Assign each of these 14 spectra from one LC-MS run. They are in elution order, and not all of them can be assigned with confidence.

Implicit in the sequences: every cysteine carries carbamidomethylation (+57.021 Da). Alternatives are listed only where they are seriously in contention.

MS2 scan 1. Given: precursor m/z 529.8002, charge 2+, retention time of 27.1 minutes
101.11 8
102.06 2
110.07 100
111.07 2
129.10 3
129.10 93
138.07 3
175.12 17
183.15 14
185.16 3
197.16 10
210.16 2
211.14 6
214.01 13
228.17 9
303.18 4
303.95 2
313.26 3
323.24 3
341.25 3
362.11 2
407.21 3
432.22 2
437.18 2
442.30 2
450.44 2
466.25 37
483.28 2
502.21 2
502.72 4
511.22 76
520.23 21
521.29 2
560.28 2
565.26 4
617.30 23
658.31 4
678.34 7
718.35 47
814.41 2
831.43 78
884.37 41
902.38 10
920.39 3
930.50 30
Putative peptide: KVITGQEAGR
Match probability: 0.99
Close rivals: nothing close
Modified residues: none
Chemical formula: C44H79N15O15
Order not fixed by the main ion series: A8-G9
Peak identities:
101.11 8 a1
102.06 2 imm E
110.07 100 ?
111.07 2 ?
129.10 3 ?
129.10 93 ?
138.07 3 ?
175.12 17 y1
183.15 14 ?
185.16 3 ?
197.16 10 ?
210.16 2 b2-H2O
211.14 6 b2-NH3
214.01 13 ?
228.17 9 b2
303.18 4 y3
303.95 2 ?
313.26 3 a3
323.24 3 b3-H2O
341.25 3 b3
362.11 2 ?
407.21 3 y8-H2O^2
432.22 2 y4
437.18 2 ?
442.30 2 b4
450.44 2 ?
466.25 37 ?
483.28 2 ?
502.21 2 ?
502.72 4 ?
511.22 76 ?
520.23 21 ?
521.29 2 p-NH3^2
560.28 2 y5
565.26 4 ?
617.30 23 y6
658.31 4 ?
678.34 7 ?
718.35 47 y7
814.41 2 y8-NH3
831.43 78 y8
884.37 41 ?
902.38 10 ?
920.39 3 ?
930.50 30 y9

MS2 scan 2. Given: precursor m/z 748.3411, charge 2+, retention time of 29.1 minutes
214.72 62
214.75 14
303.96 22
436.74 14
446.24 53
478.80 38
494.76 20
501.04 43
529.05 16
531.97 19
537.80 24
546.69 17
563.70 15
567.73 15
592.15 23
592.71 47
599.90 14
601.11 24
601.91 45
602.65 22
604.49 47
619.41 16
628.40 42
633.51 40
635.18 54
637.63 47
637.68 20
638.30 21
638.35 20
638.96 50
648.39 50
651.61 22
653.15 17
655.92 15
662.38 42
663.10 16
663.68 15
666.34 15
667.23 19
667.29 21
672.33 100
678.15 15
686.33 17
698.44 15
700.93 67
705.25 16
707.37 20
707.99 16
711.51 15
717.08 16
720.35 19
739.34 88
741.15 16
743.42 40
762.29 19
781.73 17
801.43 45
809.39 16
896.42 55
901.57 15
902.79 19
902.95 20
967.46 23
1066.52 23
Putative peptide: GNEEVASHPEPSSR
Match probability: 0.90
Close rivals: nothing close
Modified residues: none
Chemical formula: C60H94N20O25
Order not fixed by the main ion series: G1-E4, P9-E10, P11-R14
Peak identities:
214.72 62 ?
214.75 14 ?
303.96 22 ?
436.74 14 ?
446.24 53 y4
478.80 38 ?
494.76 20 ?
501.04 43 ?
529.05 16 ?
531.97 19 ?
537.80 24 ?
546.69 17 ?
563.70 15 ?
567.73 15 ?
592.15 23 ?
592.71 47 ?
599.90 14 ?
601.11 24 ?
601.91 45 ?
602.65 22 ?
604.49 47 ?
619.41 16 ?
628.40 42 ?
633.51 40 ?
635.18 54 ?
637.63 47 ?
637.68 20 ?
638.30 21 ?
638.35 20 ?
638.96 50 ?
648.39 50 ?
651.61 22 ?
653.15 17 ?
655.92 15 ?
662.38 42 ?
663.10 16 ?
663.68 15 ?
666.34 15 ?
667.23 19 ?
667.29 21 ?
672.33 100 y6
678.15 15 ?
686.33 17 ?
698.44 15 ?
700.93 67 ?
705.25 16 ?
707.37 20 ?
707.99 16 ?
711.51 15 ?
717.08 16 ?
720.35 19 ?
739.34 88 p-H2O^2
741.15 16 ?
743.42 40 ?
762.29 19 ?
781.73 17 ?
801.43 45 ?
809.39 16 y7
896.42 55 y8
901.57 15 ?
902.79 19 ?
902.95 20 ?
967.46 23 y9
1066.52 23 y10

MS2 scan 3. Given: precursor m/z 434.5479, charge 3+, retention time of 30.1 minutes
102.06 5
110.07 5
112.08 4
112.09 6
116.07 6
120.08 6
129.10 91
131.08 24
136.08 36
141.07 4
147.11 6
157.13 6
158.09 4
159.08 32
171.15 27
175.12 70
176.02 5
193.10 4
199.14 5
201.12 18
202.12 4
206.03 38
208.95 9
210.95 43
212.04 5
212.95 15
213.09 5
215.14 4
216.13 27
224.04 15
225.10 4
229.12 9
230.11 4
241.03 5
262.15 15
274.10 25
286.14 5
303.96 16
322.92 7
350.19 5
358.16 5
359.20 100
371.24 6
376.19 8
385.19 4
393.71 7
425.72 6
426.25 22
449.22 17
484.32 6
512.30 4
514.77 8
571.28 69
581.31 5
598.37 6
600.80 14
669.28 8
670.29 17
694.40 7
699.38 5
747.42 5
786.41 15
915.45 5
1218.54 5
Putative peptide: TGDLESKPDPSR
Match probability: 0.99
Close rivals: nothing close
Modified residues: none
Chemical formula: C53H88N16O22
Order not fixed by the main ion series: P8-D9
Peak identities:
102.06 5 imm E
110.07 5 ?
112.08 4 ?
112.09 6 imm R-NH3
116.07 6 ?
120.08 6 ?
129.10 91 ?
131.08 24 a2
136.08 36 ?
141.07 4 b2-H2O
147.11 6 ?
157.13 6 ?
158.09 4 y1-NH3
159.08 32 b2
171.15 27 ?
175.12 70 y1
176.02 5 ?
193.10 4 ?
199.14 5 ?
201.12 18 internal DL-CO
202.12 4 ?
206.03 38 ?
208.95 9 ?
210.95 43 ?
212.04 5 ?
212.95 15 ?
213.09 5 internal PD
215.14 4 ?
216.13 27 internal SK
224.04 15 ?
225.10 4 ?
229.12 9 internal DL
230.11 4 ?
241.03 5 ?
262.15 15 y2
274.10 25 b3
286.14 5 y5^2
303.96 16 ?
322.92 7 ?
350.19 5 y6^2
358.16 5 internal DLE
359.20 100 y3
371.24 6 ?
376.19 8 ?
385.19 4 y7-NH3^2
393.71 7 y7^2
425.72 6 ?
426.25 22 ?
449.22 17 y8-H2O^2
484.32 6 ?
512.30 4 ?
514.77 8 y9^2
571.28 69 y5
581.31 5 ?
598.37 6 ?
600.80 14 y11^2
669.28 8 ?
670.29 17 ?
694.40 7 ?
699.38 5 y6
747.42 5 ?
786.41 15 y7
915.45 5 y8
1218.54 5 ?

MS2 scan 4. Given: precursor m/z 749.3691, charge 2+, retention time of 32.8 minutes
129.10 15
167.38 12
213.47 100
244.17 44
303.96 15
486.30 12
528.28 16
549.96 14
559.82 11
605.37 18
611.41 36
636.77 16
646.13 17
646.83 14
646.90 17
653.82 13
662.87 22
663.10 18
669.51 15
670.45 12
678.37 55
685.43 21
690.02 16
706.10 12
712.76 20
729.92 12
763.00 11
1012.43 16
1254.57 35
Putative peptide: RTFEYEADKNPK
Match probability: 0.60
Close rivals: nothing close
Peak identities:
129.10 15 y1-H2O
167.38 12 ?
213.47 100 ?
244.17 44 y2
303.96 15 ?
486.30 12 y4
528.28 16 ?
549.96 14 ?
559.82 11 ?
605.37 18 ?
611.41 36 ?
636.77 16 ?
646.13 17 ?
646.83 14 ?
646.90 17 ?
653.82 13 ?
662.87 22 ?
663.10 18 ?
669.51 15 ?
670.45 12 ?
678.37 55 ?
685.43 21 ?
690.02 16 ?
706.10 12 ?
712.76 20 ?
729.92 12 ?
763.00 11 ?
1012.43 16 b8
1254.57 35 b10

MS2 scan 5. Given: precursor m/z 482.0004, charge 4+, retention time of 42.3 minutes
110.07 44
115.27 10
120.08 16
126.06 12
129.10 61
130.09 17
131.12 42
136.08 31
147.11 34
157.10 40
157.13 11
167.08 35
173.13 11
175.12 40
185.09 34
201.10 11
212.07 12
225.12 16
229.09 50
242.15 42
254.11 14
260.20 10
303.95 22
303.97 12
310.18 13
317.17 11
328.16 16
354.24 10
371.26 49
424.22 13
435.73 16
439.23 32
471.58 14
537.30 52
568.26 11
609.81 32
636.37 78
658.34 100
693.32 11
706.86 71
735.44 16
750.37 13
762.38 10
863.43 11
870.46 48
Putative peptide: IQPSSPPPNHPSNHLFR
Match probability: 0.90
Close rivals: nothing close
Modified residues: none
Chemical formula: C86H129N27O24
Order not fixed by the main ion series: I1-Q2, P3-S4, P8-H10, P11-F16
Peak identities:
110.07 44 imm H
115.27 10 ?
120.08 16 imm F
126.06 12 ?
129.10 61 ?
130.09 17 ?
131.12 42 ?
136.08 31 ?
147.11 34 ?
157.10 40 ?
157.13 11 ?
167.08 35 ?
173.13 11 ?
175.12 40 y1
185.09 34 ?
201.10 11 ?
212.07 12 ?
225.12 16 b2-NH3
229.09 50 ?
242.15 42 b2
254.11 14 ?
260.20 10 ?
303.95 22 ?
303.97 12 ?
310.18 13 ?
317.17 11 ?
328.16 16 ?
354.24 10 ?
371.26 49 ?
424.22 13 ?
435.73 16 y7^2
439.23 32 y11^3
471.58 14 y12^3
537.30 52 ?
568.26 11 ?
609.81 32 y10^2
636.37 78 ?
658.34 100 y11^2
693.32 11 ?
706.86 71 y12^2
735.44 16 ?
750.37 13 y13^2
762.38 10 ?
863.43 11 ?
870.46 48 y7

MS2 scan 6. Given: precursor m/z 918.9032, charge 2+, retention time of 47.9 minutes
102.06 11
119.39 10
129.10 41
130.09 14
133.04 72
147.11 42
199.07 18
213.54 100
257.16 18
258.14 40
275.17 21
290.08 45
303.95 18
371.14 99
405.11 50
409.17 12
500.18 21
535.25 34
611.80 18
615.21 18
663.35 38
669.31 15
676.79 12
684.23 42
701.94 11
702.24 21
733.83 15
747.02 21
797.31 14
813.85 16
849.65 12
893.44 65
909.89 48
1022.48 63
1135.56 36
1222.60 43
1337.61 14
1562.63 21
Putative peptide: (pyro)-QVCEDSLETEKMEQK
Match probability: 0.99
Close rivals: nothing close
Modified residues: cyclisation to pyroglutamate on the N-terminus
Chemical formula: C74H121N19O31S2
Order not fixed by the main ion series: Q1-V2, T9-E10, M12-E13
Peak identities:
102.06 11 imm E
119.39 10 ?
129.10 41 y1-H2O
130.09 14 y1-NH3
133.04 72 imm C(cam)
147.11 42 y1
199.07 18 ?
213.54 100 ?
257.16 18 y2-H2O
258.14 40 y2-NH3
275.17 21 y2
290.08 45 internal CE
303.95 18 ?
371.14 99 b3
405.11 50 internal CED
409.17 12 ?
500.18 21 b4
535.25 34 y4
611.80 18 y10^2
615.21 18 b5
663.35 38 y5
669.31 15 y11^2
676.79 12 ?
684.23 42 b6-H2O
701.94 11 ?
702.24 21 b6
733.83 15 y12^2
747.02 21 ?
797.31 14 b7-H2O
813.85 16 y13^2
849.65 12 ?
893.44 65 y7
909.89 48 p-H2O^2
1022.48 63 y8
1135.56 36 y9
1222.60 43 y10
1337.61 14 y11
1562.63 21 b13

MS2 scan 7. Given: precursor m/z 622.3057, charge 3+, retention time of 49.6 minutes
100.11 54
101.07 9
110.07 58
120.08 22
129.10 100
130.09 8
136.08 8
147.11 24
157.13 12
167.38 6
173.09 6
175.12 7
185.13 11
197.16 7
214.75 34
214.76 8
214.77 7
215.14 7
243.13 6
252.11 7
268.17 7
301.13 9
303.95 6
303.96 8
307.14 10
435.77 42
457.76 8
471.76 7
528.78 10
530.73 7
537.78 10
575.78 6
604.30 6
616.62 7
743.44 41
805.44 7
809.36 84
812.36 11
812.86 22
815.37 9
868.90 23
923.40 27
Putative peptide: KLTALDYHNPSGFNCK
Match probability: 0.90
Close rivals: nothing close
Modified residues: only the fixed ones
Chemical formula: C82H125N23O25S
Order not fixed by the main ion series: T3-Y7, P10-N14
Peak identities:
100.11 54 ?
101.07 9 ?
110.07 58 imm H
120.08 22 imm F
129.10 100 y1-H2O
130.09 8 y1-NH3
136.08 8 imm Y
147.11 24 y1
157.13 12 internal AL-CO
167.38 6 ?
173.09 6 internal TA
175.12 7 ?
185.13 11 internal AL
197.16 7 ?
214.75 34 ?
214.76 8 ?
214.77 7 ?
215.14 7 internal LT
243.13 6 ?
252.11 7 internal HN
268.17 7 ?
301.13 9 internal YH
303.95 6 ?
303.96 8 ?
307.14 10 y2
435.77 42 ?
457.76 8 ?
471.76 7 b8^2
528.78 10 b9^2
530.73 7 y9^2
537.78 10 ?
575.78 6 ?
604.30 6 ?
616.62 7 ?
743.44 41 ?
805.44 7 b7
809.36 84 y7
812.36 11 y14^2
812.86 22 ?
815.37 9 ?
868.90 23 y15^2
923.40 27 y8

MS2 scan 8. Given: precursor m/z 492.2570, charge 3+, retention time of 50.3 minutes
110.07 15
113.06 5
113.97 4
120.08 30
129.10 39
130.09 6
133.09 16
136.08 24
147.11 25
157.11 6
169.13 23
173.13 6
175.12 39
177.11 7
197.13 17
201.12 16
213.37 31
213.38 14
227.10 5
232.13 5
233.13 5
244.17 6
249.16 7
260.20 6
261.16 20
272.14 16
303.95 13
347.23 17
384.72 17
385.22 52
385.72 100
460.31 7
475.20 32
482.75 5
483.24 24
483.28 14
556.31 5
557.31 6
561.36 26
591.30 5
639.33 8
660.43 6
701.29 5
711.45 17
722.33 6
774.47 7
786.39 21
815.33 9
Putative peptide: KADCPENVTLSLK
Match probability: 0.99
Close rivals: nothing close
Modified residues: only the fixed ones
Chemical formula: C62H107N17O22S
Order not fixed by the main ion series: K1-C4, P5-E6
Peak identities:
110.07 15 ?
113.06 5 ?
113.97 4 ?
120.08 30 ?
129.10 39 y1-H2O
130.09 6 y1-NH3
133.09 16 ?
136.08 24 ?
147.11 25 y1
157.11 6 ?
169.13 23 ?
173.13 6 ?
175.12 39 ?
177.11 7 ?
197.13 17 ?
201.12 16 ?
213.37 31 ?
213.38 14 ?
227.10 5 ?
232.13 5 ?
233.13 5 ?
244.17 6 ?
249.16 7 ?
260.20 6 y2
261.16 20 ?
272.14 16 ?
303.95 13 ?
347.23 17 y3
384.72 17 ?
385.22 52 ?
385.72 100 ?
460.31 7 y4
475.20 32 b4
482.75 5 ?
483.24 24 ?
483.28 14 ?
556.31 5 ?
557.31 6 ?
561.36 26 y5
591.30 5 ?
639.33 8 ?
660.43 6 y6
701.29 5 b6
711.45 17 ?
722.33 6 ?
774.47 7 y7
786.39 21 ?
815.33 9 b7

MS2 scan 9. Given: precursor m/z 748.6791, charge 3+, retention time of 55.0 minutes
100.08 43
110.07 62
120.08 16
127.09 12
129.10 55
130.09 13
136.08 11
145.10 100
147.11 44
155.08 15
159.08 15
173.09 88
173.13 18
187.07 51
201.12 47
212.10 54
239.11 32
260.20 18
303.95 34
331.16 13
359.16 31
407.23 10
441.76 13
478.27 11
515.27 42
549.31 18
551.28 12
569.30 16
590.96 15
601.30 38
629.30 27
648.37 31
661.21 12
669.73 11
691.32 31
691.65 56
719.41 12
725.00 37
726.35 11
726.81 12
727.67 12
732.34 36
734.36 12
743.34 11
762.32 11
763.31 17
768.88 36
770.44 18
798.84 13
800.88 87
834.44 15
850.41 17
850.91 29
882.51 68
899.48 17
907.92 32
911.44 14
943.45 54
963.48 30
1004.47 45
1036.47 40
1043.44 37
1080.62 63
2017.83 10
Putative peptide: ATGEADVHFDTHEDAVAAM(ox)LK
Match probability: 0.99
Close rivals: nothing close
Modified residues: oxidation on M19
Chemical formula: C95H146N26O35S
Order not fixed by the main ion series: G3-E4, F9-D10, T11-H12
Peak identities:
100.08 43 ?
110.07 62 imm H
120.08 16 imm F
127.09 12 ?
129.10 55 y1-H2O
130.09 13 y1-NH3
136.08 11 ?
145.10 100 a2
147.11 44 y1
155.08 15 b2-H2O
159.08 15 internal TG
173.09 88 b2
173.13 18 ?
187.07 51 internal GE
201.12 47 ?
212.10 54 b3-H2O
239.11 32 internal TH
260.20 18 y2
303.95 34 ?
331.16 13 a4
359.16 31 b4
407.23 10 y3
441.76 13 ?
478.27 11 y4
515.27 42 ?
549.31 18 y5
551.28 12 ?
569.30 16 y11-CH4SO^2
590.96 15 ?
601.30 38 y11^2
629.30 27 ?
648.37 31 y6
661.21 12 ?
669.73 11 ?
691.32 31 y19^3
691.65 56 y19^3 13C
719.41 12 y7
725.00 37 y20^3
726.35 11 ?
726.81 12 ?
727.67 12 ?
732.34 36 y13^2
734.36 12 ?
743.34 11 ?
762.32 11 ?
763.31 17 b14^2
768.88 36 y14-CH4SO^2
770.44 18 y8-CH4SO
798.84 13 b15^2
800.88 87 y14^2
834.44 15 y8
850.41 17 y15^2
850.91 29 y15^2 13C
882.51 68 ?
899.48 17 y9-CH4SO
907.92 32 y16^2
911.44 14 y17-CH4SO^2
943.45 54 y17^2
963.48 30 y9
1004.47 45 y19-CH4SO^2
1036.47 40 y19^2
1043.44 37 b10
1080.62 63 ?
2017.83 10 ?

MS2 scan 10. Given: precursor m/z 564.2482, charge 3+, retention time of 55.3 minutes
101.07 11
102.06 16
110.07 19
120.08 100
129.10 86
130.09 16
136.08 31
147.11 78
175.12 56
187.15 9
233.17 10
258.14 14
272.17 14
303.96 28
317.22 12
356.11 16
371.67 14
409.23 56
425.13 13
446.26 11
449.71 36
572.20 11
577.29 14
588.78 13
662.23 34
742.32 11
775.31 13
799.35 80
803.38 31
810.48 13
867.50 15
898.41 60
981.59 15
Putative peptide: QEDCFIVGSMDHPR
Match probability: 0.90
Close rivals: nothing close
Modified residues: only the fixed ones
Chemical formula: C70H107N21O24S2
Order not fixed by the main ion series: Q1-I6, S9-D11
Peak identities:
101.07 11 a1
102.06 16 imm E
110.07 19 imm H
120.08 100 imm F
129.10 86 ?
130.09 16 ?
136.08 31 ?
147.11 78 ?
175.12 56 y1
187.15 9 ?
233.17 10 ?
258.14 14 ?
272.17 14 y2
303.96 28 ?
317.22 12 ?
356.11 16 b3-NH3
371.67 14 y6^2
409.23 56 y3
425.13 13 ?
446.26 11 ?
449.71 36 y8^2
572.20 11 ?
577.29 14 ?
588.78 13 ?
662.23 34 b5-H2O
742.32 11 y6
775.31 13 b6-H2O
799.35 80 y7
803.38 31 ?
810.48 13 ?
867.50 15 ?
898.41 60 y8
981.59 15 ?
Probable co-eluting peptide: RVLQALEGLK [z=2] - y1 147.11; y3 317.22; y4 446.26; b7 810.48; b8 867.50

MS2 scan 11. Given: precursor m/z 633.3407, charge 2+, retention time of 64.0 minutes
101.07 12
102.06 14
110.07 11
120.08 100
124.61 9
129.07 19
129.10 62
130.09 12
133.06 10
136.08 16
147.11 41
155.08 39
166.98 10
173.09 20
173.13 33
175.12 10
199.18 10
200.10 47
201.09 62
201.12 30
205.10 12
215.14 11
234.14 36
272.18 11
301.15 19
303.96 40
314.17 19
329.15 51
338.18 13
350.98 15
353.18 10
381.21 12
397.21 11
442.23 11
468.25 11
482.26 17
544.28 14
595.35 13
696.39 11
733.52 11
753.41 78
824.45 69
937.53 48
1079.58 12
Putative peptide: GAAELAGTLTFSK
Match probability: 0.99
Close rivals: nothing close
Modified residues: none
Chemical formula: C56H92N14O19
Order not fixed by the main ion series: G1-A2
Peak identities:
101.07 12 a2
102.06 14 imm E
110.07 11 ?
120.08 100 imm F
124.61 9 ?
129.07 19 b2
129.10 62 y1-H2O
130.09 12 y1-NH3
133.06 10 ?
136.08 16 ?
147.11 41 y1
155.08 39 ?
166.98 10 ?
173.09 20 internal AE-CO
173.13 33 ?
175.12 10 ?
199.18 10 ?
200.10 47 b3
201.09 62 internal AE
201.12 30 ?
205.10 12 ?
215.14 11 internal TL
234.14 36 y2
272.18 11 ?
301.15 19 a4
303.96 40 ?
314.17 19 internal AEL
329.15 51 b4
338.18 13 ?
350.98 15 ?
353.18 10 ?
381.21 12 y3
397.21 11 ?
442.23 11 b5
468.25 11 ?
482.26 17 y4
544.28 14 ?
595.35 13 y5
696.39 11 y6
733.52 11 ?
753.41 78 y7
824.45 69 y8
937.53 48 y9
1079.58 12 ?

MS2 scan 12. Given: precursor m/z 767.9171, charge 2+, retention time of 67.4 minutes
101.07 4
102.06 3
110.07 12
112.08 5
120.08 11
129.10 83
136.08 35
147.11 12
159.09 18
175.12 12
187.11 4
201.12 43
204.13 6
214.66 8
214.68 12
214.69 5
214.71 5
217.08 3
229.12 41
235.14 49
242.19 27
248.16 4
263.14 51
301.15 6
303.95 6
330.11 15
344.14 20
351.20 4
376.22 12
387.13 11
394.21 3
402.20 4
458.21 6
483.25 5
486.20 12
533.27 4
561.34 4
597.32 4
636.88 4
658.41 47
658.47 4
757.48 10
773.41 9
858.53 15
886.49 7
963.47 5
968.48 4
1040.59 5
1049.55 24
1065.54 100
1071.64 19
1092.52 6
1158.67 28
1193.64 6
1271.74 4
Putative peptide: DILKPTVPYGEFR
Match probability: 0.90
Close rivals: nothing close
Modified residues: none
Chemical formula: C72H111N17O20
Order not fixed by the main ion series: D1-I2, T6-F12
Peak identities:
101.07 4 ?
102.06 3 imm E
110.07 12 ?
112.08 5 ?
120.08 11 imm F
129.10 83 ?
136.08 35 imm Y
147.11 12 ?
159.09 18 ?
175.12 12 y1
187.11 4 ?
201.12 43 a2
204.13 6 ?
214.66 8 ?
214.68 12 ?
214.69 5 ?
214.71 5 ?
217.08 3 ?
229.12 41 b2
235.14 49 ?
242.19 27 ?
248.16 4 ?
263.14 51 ?
301.15 6 ?
303.95 6 ?
330.11 15 ?
344.14 20 ?
351.20 4 ?
376.22 12 ?
387.13 11 ?
394.21 3 ?
402.20 4 ?
458.21 6 ?
483.25 5 ?
486.20 12 ?
533.27 4 y9^2
561.34 4 ?
597.32 4 y10^2
636.88 4 ?
658.41 47 ?
658.47 4 ?
757.48 10 ?
773.41 9 ?
858.53 15 ?
886.49 7 ?
963.47 5 ?
968.48 4 y8
1040.59 5 ?
1049.55 24 ?
1065.54 100 y9
1071.64 19 ?
1092.52 6 ?
1158.67 28 ?
1193.64 6 y10
1271.74 4 ?
Probable co-eluting peptide: DLDVEGTDEPIFGK [z=2] - y1 147.11; y2 204.13; b3 344.14; y3 351.20; y5 561.34; y9 963.47; y10 1092.52

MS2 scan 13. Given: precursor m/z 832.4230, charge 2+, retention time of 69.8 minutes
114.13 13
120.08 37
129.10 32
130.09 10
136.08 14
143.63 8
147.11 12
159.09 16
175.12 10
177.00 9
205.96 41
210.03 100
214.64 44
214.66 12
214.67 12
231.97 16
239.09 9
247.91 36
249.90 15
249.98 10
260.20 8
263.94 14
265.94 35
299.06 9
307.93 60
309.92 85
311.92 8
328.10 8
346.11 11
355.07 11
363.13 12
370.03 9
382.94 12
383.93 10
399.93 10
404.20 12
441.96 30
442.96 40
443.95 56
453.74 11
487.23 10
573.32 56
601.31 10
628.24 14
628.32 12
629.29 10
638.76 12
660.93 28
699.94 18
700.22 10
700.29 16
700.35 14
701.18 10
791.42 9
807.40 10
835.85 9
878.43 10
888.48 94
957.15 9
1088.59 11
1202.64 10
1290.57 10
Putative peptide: QSM(ox)VNSLPAFPTDIK
Match probability: 0.99
Close rivals: nothing close
Modified residues: oxidation on M3
Chemical formula: C73H118N18O24S
Order not fixed by the main ion series: Q1-M3, S6-L7, P8-F10, P11-D13
Peak identities:
114.13 13 ?
120.08 37 imm F
129.10 32 y1-H2O
130.09 10 y1-NH3
136.08 14 ?
143.63 8 ?
147.11 12 y1
159.09 16 ?
175.12 10 ?
177.00 9 ?
205.96 41 ?
210.03 100 ?
214.64 44 ?
214.66 12 ?
214.67 12 ?
231.97 16 ?
239.09 9 ?
247.91 36 ?
249.90 15 ?
249.98 10 ?
260.20 8 y2
263.94 14 ?
265.94 35 ?
299.06 9 ?
307.93 60 ?
309.92 85 ?
311.92 8 ?
328.10 8 ?
346.11 11 b3-NH3
355.07 11 ?
363.13 12 b3
370.03 9 ?
382.94 12 ?
383.93 10 ?
399.93 10 ?
404.20 12 ?
441.96 30 ?
442.96 40 ?
443.95 56 ?
453.74 11 ?
487.23 10 ?
573.32 56 y5
601.31 10 ?
628.24 14 ?
628.32 12 ?
629.29 10 internal PAFPTD
638.76 12 ?
660.93 28 ?
699.94 18 ?
700.22 10 ?
700.29 16 ?
700.35 14 ?
701.18 10 ?
791.42 9 ?
807.40 10 ?
835.85 9 ?
878.43 10 ?
888.48 94 y8
957.15 9 ?
1088.59 11 y10
1202.64 10 y11
1290.57 10 ?

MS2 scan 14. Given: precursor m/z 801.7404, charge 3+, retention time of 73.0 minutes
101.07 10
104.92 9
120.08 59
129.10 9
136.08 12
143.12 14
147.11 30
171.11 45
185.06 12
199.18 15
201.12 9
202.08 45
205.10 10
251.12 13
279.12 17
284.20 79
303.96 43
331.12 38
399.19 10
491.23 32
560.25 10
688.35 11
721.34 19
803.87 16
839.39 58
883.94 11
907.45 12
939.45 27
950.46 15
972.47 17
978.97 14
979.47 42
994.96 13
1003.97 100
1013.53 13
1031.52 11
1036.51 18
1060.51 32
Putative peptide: GLLIESLATM(ox)ETDNRPELQEK
Match probability: 0.90
Close rivals: nothing close
Modified residues: oxidation on M10
Chemical formula: C101H171N27O38S
Order not fixed by the main ion series: G1-L2, S6-L7, T9-D13, N14-E20
Peak identities:
101.07 10 imm Q
104.92 9 ?
120.08 59 ?
129.10 9 y1-H2O
136.08 12 ?
143.12 14 a2
147.11 30 y1
171.11 45 b2
185.06 12 ?
199.18 15 ?
201.12 9 internal SL
202.08 45 ?
205.10 10 ?
251.12 13 ?
279.12 17 ?
284.20 79 b3
303.96 43 ?
331.12 38 internal TDN
399.19 10 ?
491.23 32 ?
560.25 10 ?
688.35 11 ?
721.34 19 ?
803.87 16 y13^2
839.39 58 y14^2
883.94 11 ?
907.45 12 y16-CH4SO^2
939.45 27 y16^2
950.46 15 ?
972.47 17 ?
978.97 14 ?
979.47 42 ?
994.96 13 y17-H2O^2
1003.97 100 y17^2
1013.53 13 y8
1031.52 11 ?
1036.51 18 ?
1060.51 32 y18^2

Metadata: organism=Mus musculus. The study seeks RNA-binding proteins that prefer m6A-modified RNA, using a biotinylated RNA bait from a known m6A site in the Dlg4 (PSD-95) mRNA 3'-UTR. Lysates of a mouse hippocampal cell line were pulled down with m6A-RNA, unmodified A-RNA or no RNA, and the eluates were compared by proteomics. Experimental condition: strain: mHippoE-2; material: hippocampal cell line lysate; extract: RNA pulldown, streptavidin-agarose, biotin elution. Digested with trypsin. Tandem mass spectra were obtained on Q Exactive HF.